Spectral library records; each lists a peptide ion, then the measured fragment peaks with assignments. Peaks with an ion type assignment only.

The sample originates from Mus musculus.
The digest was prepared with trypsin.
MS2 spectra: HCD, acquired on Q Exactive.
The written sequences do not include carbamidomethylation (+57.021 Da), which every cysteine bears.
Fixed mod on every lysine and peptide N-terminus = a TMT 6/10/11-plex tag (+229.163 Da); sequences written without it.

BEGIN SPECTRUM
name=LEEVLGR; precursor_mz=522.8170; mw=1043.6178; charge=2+
         m/z    Abundance        label
     112.087          196     imm R-17
     158.093          453        y1-17
     175.119          698           y1
     215.114          276        y2-17
     230.170          862      tag ion
     232.141           88           y2
     259.093          108       int EE
     315.259          173           a1
     328.198          123        y3-17
     343.254          251           b1
     345.224           98           y3
     358.161           72      int EEV
     444.294          341           y4
     472.297          357           b2
     573.340          400           y5
     601.340         1000           b3
     672.413          139           a4
     700.408          610           b4
     702.374          140           y6
     813.493          143           b5
END SPECTRUM
How sure: very high, 99%

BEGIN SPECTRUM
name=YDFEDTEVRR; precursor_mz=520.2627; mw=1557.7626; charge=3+
         m/z    Abundance        label
     102.056          307        imm E
     112.087          246     imm R-17
     120.081          549        imm F
     136.076          262        imm Y
     158.093          108        y1-17
     175.119         1000           y1
     203.103          117    int TE-28
     215.648          628         y3^2
     230.170          489      tag ion
     231.098          117       int TE
     314.194           83        y2-17
     330.693          729         y5^2
     365.239           96           a1
     388.207           96         y6^2
     393.234          190           b1
     413.262          208        y3-17
     508.261          967           b2
     526.261          131         y8^2
     542.305          111        y4-17
     627.334          113           a3
     655.329          268           b3
     784.372          143           b4
     899.399          272           b5
END SPECTRUM
How sure: very high, 99%

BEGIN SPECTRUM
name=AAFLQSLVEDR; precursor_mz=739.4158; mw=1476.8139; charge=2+
         m/z    Abundance        label
     112.087           66     imm R-17
     120.081          131        imm F
     158.093          171        y1-17
     175.119         1000           y1
     230.171          958      tag ion
     273.120           89        y2-17
     273.213          264           a1
     290.146          404           y2
     301.208          456           b1
     344.250          115           a2
     372.245          410           b2
     491.319          112           a3
     519.314          467           b3
     604.403           52           a4
     632.397          276           b4
     718.375           59           y6
     760.456          182           b5
     829.478          141        b6-18
     847.489          206           b6
     942.569           66        b7-18
     959.513           60           y8
    1106.578           68           y9
    1177.626           73          y10
    1303.704           60          b10
END SPECTRUM
How sure: very high, 99%

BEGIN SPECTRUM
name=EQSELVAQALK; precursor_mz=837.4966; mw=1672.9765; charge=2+
         m/z    Abundance        label
     230.171         1000      tag ion
     331.218          101           a1
     359.213          187           b1
     376.276          546           y1
     487.273          127           b2
     489.361          115           y2
     560.399           84           y3
     675.351           54           a4
     703.344          214           b4
     759.494          113           y5
     816.430          207           b5
     858.564           48           y6
     915.499          157           b6
     986.536           88           b7
END SPECTRUM
How sure: very high, 99%